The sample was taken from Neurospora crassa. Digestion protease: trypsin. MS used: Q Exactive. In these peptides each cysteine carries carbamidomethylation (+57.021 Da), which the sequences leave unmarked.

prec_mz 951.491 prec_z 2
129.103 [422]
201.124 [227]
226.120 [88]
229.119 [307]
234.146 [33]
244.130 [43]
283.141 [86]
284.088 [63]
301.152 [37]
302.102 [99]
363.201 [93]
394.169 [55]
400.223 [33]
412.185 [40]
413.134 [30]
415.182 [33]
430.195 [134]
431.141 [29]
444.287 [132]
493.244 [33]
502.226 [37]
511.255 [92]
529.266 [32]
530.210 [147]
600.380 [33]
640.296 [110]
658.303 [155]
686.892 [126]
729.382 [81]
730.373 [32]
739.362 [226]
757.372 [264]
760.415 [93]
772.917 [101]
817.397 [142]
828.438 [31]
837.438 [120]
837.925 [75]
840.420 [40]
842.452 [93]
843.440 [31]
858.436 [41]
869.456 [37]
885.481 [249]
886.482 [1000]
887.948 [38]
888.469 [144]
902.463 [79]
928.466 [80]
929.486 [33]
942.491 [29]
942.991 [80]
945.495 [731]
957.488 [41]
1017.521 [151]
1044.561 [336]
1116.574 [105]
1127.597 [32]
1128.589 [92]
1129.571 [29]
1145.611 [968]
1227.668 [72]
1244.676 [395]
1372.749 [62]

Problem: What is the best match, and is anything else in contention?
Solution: VEEGDKVTVGQCRPLSK
How sure: very high, 99%

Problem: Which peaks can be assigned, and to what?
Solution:
234.15 y2
444.29 y4
600.38 y5
760.42 y6
888.47 y7
945.50 y8
1044.56 y9
1145.61 y10
1244.68 y11
686.89 y12++
772.92 y14++
837.44 y15++
229.12 b2
415.18 b4
530.21 b5
658.30 b6
757.37 b7
957.49 b9
129.10 y1-H2O
928.47 y8-NH3
1127.60 y10-H2O
1128.59 y10-NH3
1227.67 y11-NH3
828.44 y15-H2O++
640.30 b6-H2O
739.36 b7-H2O
840.42 b8-H2O
201.12 a2
729.38 a7
942.49 parent-H2O++
942.99 parent-NH3++
244.13 DK internal
301.15 GDK internal
430.20 EGDK internal
431.14 EEGD internal